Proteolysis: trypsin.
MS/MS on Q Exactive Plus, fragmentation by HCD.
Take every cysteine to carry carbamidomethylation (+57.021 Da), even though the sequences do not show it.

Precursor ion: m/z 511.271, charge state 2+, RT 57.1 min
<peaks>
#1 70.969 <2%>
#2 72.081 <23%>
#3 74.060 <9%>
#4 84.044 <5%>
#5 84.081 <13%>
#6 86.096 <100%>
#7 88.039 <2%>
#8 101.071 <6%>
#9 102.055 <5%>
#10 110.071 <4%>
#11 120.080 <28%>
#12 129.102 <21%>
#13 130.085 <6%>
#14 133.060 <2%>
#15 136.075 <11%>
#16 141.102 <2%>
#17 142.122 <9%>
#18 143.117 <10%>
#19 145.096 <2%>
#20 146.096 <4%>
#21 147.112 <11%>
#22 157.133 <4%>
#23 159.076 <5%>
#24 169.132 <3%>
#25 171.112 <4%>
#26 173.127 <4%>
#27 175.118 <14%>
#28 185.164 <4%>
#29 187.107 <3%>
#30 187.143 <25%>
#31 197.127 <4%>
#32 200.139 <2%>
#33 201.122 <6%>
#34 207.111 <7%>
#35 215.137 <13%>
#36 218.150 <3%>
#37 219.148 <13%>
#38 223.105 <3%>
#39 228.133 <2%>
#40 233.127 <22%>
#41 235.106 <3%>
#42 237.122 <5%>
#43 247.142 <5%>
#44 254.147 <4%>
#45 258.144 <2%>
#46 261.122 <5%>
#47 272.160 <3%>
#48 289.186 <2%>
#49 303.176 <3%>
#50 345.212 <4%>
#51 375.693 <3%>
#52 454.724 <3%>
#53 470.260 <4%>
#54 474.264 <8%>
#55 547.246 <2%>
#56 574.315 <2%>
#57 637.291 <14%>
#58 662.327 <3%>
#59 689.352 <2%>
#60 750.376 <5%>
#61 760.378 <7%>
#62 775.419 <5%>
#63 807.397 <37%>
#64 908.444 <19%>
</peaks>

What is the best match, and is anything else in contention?
ITGLM(+31.99)GIER
ID confidence: highly likely

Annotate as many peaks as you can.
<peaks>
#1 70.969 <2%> none
#2 72.081 <23%> none
#3 74.060 <9%> immonium T
#4 84.044 <5%> immonium E-H2O
#5 84.081 <13%> none
#6 86.096 <100%> immonium L/I
#7 88.039 <2%> none
#8 101.071 <6%> none
#9 102.055 <5%> immonium E
#10 110.071 <4%> none
#11 120.080 <28%> none
#12 129.102 <21%> none
#13 130.085 <6%> none
#14 133.060 <2%> none
#15 136.075 <11%> none
#16 141.102 <2%> none
#17 142.122 <9%> none
#18 143.117 <10%> int(GL-CO)
#19 145.096 <2%> none
#20 146.096 <4%> none
#21 147.112 <11%> none
#22 157.133 <4%> none
#23 159.076 <5%> int(TG)
#24 169.132 <3%> none
#25 171.112 <4%> int(GL)
#26 173.127 <4%> none
#27 175.118 <14%> y1+
#28 185.164 <4%> none
#29 187.107 <3%> none
#30 187.143 <25%> a2+
#31 197.127 <4%> b2-H2O+
#32 200.139 <2%> none
#33 201.122 <6%> none
#34 207.111 <7%> none
#35 215.137 <13%> b2+
#36 218.150 <3%> none
#37 219.148 <13%> none
#38 223.105 <3%> none
#39 228.133 <2%> none
#40 233.127 <22%> none
#41 235.106 <3%> none
#42 237.122 <5%> none
#43 247.142 <5%> none
#44 254.147 <4%> b3-H2O+
#45 258.144 <2%> none
#46 261.122 <5%> none
#47 272.160 <3%> b3+
#48 289.186 <2%> none
#49 303.176 <3%> none
#50 345.212 <4%> none
#51 375.693 <3%> y6++
#52 454.724 <3%> y8++
#53 470.260 <4%> none
#54 474.264 <8%> y4+
#55 547.246 <2%> none
#56 574.315 <2%> none
#57 637.291 <14%> y5+
#58 662.327 <3%> none
#59 689.352 <2%> none
#60 750.376 <5%> y6+
#61 760.378 <7%> none
#62 775.419 <5%> none
#63 807.397 <37%> y7+
#64 908.444 <19%> y8+
</peaks>